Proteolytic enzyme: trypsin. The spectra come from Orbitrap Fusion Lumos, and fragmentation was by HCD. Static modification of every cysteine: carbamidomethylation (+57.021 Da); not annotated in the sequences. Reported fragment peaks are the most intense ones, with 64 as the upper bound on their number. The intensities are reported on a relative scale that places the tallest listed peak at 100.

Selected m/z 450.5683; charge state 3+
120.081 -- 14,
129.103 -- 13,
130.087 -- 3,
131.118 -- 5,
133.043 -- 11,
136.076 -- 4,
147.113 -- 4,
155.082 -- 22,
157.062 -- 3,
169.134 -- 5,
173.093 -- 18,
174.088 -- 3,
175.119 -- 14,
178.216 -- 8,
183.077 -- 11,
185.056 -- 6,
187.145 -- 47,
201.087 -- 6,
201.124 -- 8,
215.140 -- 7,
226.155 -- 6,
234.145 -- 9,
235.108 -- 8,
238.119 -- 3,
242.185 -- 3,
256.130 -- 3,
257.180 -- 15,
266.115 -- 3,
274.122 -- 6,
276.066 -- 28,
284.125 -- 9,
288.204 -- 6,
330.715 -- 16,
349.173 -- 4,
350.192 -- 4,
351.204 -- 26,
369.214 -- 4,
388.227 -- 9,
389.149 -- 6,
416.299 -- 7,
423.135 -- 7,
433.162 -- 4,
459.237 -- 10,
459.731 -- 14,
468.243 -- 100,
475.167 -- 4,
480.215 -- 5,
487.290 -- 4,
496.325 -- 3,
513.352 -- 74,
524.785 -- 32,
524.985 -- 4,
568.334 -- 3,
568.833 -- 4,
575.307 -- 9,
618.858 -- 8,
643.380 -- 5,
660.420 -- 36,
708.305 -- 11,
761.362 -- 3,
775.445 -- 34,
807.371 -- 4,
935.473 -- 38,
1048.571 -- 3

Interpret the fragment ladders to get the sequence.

At charge 3+, a precursor m/z of 450.5683 gives a neutral mass of 1348.683 Da.

y series (read from the C-terminus; start 19.018, water plus a proton):
y1 175.119: +156.101 = R
y2 288.204: +113.085 = L/I
y3 416.299: +128.095 = K
y4 513.352: +97.053 = P
y5 660.420: +147.068 = F
y6 775.445: +115.025 = D
y7 935.473: +160.028 = C(+57.02)
y8 1048.571: +113.098 = L/I
Delta (MH+ - last y): 301.12 = a gap that fits D + W (order open)

These singly charged ions give only part of the sequence: <301.12>LCDFPKLR. I and L are not distinguished.

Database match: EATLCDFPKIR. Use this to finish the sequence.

301.12: EAT, 301.127 by calculation
The whole peptide comes to 1348.681 Da, against 1348.683 measured.

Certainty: high, 99%
Ion assignments: 175.119 -> y(1); 288.204 -> y(2); 416.299 -> y(3); 513.352 -> y(4); 257.180 -> y(4)²⁺; 660.420 -> y(5); 330.715 -> y(5)²⁺; 775.445 -> y(6); 388.227 -> y(6)²⁺; 935.473 -> y(7); 468.243 -> y(7)²⁺; 1048.571 -> y(8); 524.785 -> y(8)²⁺; 350.192 -> y(8)³⁺; 575.307 -> y(9)²⁺; 201.087 -> b(2); 496.325 -> y(4)-NH3; 459.237 -> y(7)-H2O²⁺; 459.731 -> y(7)-NH3²⁺; 183.077 -> b(2)-H2O; 284.125 -> b(3)-H2O; 173.093 -> a(2); 187.145 -> int(TL-CO); 215.140 -> int(TL); 226.155 -> int(PK); 242.185 -> int(KI); 274.122 -> int(LC); 276.066 -> int(CD); 389.149 -> int(LCD); 423.135 -> int(CDF); 120.081 -> imm(F); 133.043 -> imm(C(cam))